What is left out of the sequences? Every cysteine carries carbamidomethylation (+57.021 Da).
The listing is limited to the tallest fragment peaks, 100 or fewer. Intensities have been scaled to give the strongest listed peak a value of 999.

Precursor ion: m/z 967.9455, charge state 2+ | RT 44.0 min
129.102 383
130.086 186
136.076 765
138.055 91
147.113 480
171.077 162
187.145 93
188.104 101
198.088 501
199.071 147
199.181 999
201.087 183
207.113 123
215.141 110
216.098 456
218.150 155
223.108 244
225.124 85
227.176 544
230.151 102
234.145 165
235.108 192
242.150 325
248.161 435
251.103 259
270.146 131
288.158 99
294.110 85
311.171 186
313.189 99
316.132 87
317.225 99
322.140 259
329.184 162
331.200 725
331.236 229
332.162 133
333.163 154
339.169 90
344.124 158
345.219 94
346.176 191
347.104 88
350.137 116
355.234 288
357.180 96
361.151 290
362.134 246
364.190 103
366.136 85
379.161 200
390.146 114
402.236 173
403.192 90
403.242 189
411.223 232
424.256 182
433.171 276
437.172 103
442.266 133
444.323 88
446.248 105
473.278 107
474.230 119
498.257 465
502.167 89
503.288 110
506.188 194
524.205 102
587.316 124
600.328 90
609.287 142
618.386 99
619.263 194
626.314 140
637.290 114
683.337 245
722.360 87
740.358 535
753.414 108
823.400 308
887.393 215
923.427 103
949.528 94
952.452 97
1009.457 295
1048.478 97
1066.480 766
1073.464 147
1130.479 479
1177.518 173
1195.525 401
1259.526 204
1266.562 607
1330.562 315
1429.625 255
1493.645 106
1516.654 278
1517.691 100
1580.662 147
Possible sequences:
  LLQSYAEGGEM(ox)GGQSYTK (prob. 99%)
Modifications: oxidation on M11 | Formula: C82H127N21O31S | Error: +1.9 ppm | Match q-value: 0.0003 | Protein match: Lipoprotein (TDE_2016, Q73L49) | Location: 108-125 | Taxon: Treponema denticola | Observed mass: 1933.876 Da | Order taken from the database: G9-E10
Fragment ions:
m/z 129.102: y1-H2O
m/z 130.086: y1-NH3
m/z 136.076: imm. Y
m/z 147.113: y1
m/z 199.181: a2
m/z 227.176: b2
m/z 230.151: y2-H2O
m/z 248.161: y2
m/z 311.171: internal LQS-H2O
m/z 322.140: internal SYA
m/z 329.184: internal LQS
m/z 355.234: b3
m/z 361.151: internal QSY-H2O
m/z 379.161: internal QSY
m/z 390.146: internal M(ox)GGQ
m/z 411.223: y3
m/z 424.256: b4-H2O
m/z 442.266: b4
m/z 498.257: y4
m/z 587.316: b5-H2O
m/z 609.287: y5-NH3
m/z 626.314: y5
m/z 683.337: y6
m/z 740.358: y7
m/z 823.400: y8-CH4SO
m/z 887.393: y8
m/z 1009.457: y10-CH4SO
m/z 1066.480: y11-CH4SO
m/z 1073.464: y10
m/z 1130.479: y11
m/z 1177.518: b11-H2O
m/z 1195.525: b11
m/z 1259.526: y12
m/z 1266.562: y13-CH4SO
m/z 1330.562: y13
m/z 1429.625: y14-CH4SO
m/z 1516.654: y15-CH4SO
m/z 1580.662: y15

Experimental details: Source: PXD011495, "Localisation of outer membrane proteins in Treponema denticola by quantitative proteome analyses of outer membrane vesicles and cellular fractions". The origin of the sample is Treponema denticola ATCC 35405. Label-free proteomics of Treponema denticola outer membrane vesicles and cellular fractions to localise outer membrane proteins and lipoproteins. Whole cell samples are compared with other fractions across replicates. Protein digestion was performed with trypsin. Acquisition: HCD on Q Exactive.